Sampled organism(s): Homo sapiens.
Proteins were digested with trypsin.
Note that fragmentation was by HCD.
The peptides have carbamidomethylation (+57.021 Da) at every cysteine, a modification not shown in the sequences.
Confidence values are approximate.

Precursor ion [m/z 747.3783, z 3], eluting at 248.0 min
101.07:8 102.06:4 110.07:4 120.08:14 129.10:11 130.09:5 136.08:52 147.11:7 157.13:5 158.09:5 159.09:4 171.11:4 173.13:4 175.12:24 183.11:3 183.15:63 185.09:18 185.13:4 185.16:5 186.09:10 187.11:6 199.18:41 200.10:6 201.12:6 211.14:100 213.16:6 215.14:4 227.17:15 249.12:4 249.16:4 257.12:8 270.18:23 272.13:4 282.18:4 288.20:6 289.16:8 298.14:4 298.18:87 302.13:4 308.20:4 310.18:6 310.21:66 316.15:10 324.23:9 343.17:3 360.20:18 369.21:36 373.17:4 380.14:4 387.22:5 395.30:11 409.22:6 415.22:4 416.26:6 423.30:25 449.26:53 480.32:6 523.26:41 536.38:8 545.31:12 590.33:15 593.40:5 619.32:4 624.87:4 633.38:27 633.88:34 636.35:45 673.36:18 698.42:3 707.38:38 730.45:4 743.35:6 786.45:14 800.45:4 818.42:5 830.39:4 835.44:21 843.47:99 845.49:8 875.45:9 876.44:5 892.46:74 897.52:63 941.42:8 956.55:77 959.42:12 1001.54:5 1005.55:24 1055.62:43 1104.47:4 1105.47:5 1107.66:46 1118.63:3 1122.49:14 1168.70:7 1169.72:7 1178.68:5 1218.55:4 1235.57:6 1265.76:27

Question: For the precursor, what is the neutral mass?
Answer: The expression (m/z − 1.00728) × 3 evaluates to 2239.113 Da.

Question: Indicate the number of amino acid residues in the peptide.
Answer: Peptide length = 20 residues.

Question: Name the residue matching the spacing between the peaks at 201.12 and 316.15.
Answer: For a gap of 115.03, the match is aspartate (D), with residue mass 115.03.

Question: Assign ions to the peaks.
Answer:
mz,ion
101.07,Q immonium
102.06,E immonium
136.08,Y immonium
158.09,y1-NH3
173.13,a2
175.12,y1
183.11,b2-H2O
201.12,b2
257.12,internal-GQA
272.13,y2-NH3
289.16,y2
298.14,b3-H2O
302.13,internal-SDV
316.15,b3
343.17,y3-NH3
360.20,y3
373.17,internal-SDVA
380.14,internal-SEY
387.22,a4
415.22,b4
523.26,y4
619.32,y5-NH3
636.35,y5
707.38,y6
743.35,b7
818.42,y7-NH3
830.39,b8
835.44,y7
892.46,y8
941.42,b9-H2O
959.42,b9
1005.55,y9
1104.47,b10-H2O
1105.47,b10-NH3
1118.63,y10
1122.49,b10
1218.55,b11-NH3
1235.57,b11

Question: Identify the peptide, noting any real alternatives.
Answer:
- LSDVAQESEYLIGQALYANR - 99%
Looks chimeric with: LIPLVLGLQEQLR, 2+, precursor 746.47. Ions: b2 227.17, y2 288.20, b3 324.23, y3 416.26, b5 536.38, y4 545.31, y5 673.36, y6 786.45, y7 843.47, y8 956.55, y9 1055.62, y10 1168.70, y11 1265.76